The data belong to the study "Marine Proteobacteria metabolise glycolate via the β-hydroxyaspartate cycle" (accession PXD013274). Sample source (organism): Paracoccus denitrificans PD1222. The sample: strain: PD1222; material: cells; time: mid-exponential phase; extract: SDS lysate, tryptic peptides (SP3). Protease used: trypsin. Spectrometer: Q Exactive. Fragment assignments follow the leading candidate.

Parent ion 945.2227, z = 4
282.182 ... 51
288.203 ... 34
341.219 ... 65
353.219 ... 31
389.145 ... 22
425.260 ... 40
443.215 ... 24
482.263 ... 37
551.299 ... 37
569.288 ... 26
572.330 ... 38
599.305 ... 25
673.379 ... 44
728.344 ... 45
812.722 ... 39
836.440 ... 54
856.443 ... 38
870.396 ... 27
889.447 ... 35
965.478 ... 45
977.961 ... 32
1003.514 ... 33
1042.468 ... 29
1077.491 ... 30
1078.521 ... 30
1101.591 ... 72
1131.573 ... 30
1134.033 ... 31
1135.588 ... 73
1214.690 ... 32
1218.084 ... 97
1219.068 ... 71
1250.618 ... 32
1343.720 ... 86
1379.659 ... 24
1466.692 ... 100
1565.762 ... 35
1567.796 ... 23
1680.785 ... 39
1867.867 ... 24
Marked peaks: y2 +LR 288.203; y3 +H 425.260; y4 +F 572.330; y5 +T 673.379; y6 +Y 836.440; y7 +E 965.478; y9 +GL 1135.588; y10 +D 1250.618; y11 +E 1379.659; y12 +S 1466.692; y13 +V 1565.762; y14 +D 1680.785; y18(2+) 1077.491; y19(2+) +L 1134.033; y21(2+) +PA 1218.084; b3 +LVQ 341.219; b10 1101.591; b10(2+) 551.299; b12 +IE 1343.720; int(PAL) 282.182; int(PALA) 353.219; int(SWD) 389.145; int(PALAE) 482.263; int(PGTTEI) 599.305
Ranking:
1. LVQFKPGTTEIEPALAESWDVSEDGLEYTFHLR (confident)
Mods: none
Molecular formula: C172H257N41O55
Theoretical neutral mass: 3776.8574 Da
Error: +1.1 ppm
Intensity explained: 68%
Cleavages seen: 17 of 32
From protein: Extracellular solute-binding protein, family 5 (Pden_1671, A1B2M4)
Protein positions: 64-96
Organism: Paracoccus denitrificans
Precursor neutral mass: 3776.862 Da